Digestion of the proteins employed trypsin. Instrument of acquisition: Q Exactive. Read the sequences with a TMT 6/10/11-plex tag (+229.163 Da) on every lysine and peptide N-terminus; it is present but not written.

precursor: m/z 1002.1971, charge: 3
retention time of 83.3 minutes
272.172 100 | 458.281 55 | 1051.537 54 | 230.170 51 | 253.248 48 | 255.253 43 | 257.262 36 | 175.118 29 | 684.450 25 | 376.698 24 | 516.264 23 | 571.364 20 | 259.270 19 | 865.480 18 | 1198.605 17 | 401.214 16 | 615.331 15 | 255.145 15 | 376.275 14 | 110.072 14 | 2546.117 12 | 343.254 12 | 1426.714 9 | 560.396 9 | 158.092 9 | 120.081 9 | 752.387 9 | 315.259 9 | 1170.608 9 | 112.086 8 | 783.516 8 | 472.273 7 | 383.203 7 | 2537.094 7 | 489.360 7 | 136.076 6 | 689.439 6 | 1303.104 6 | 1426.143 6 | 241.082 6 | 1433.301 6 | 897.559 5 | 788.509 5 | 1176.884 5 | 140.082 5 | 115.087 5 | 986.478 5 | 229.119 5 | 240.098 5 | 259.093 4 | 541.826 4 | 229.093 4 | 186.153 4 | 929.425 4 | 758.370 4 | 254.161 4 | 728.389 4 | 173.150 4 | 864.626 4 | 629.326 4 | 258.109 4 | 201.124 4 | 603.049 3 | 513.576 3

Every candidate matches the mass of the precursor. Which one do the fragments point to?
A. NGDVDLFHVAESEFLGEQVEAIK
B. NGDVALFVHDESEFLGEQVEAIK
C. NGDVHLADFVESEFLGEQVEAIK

Which one? C, NGDVHLADFVESEFLGEQVEAIK. Matching b and y ions: 8 for A, 8 for B and 13 for C.

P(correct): 99%
Fragment ions: immonium H at 110.072, immonium F at 120.081, intact tag at 230.170, y1 at 376.275, b5^2+ at 376.698, y2 at 489.360, b3 at 516.264, y3 at 560.396, b4 at 615.331, y4 at 689.439, b5 at 752.387, y5 at 788.509, b6 at 865.480, b8 at 1051.537, a9 at 1170.608, b9 at 1198.605, b11 at 1426.714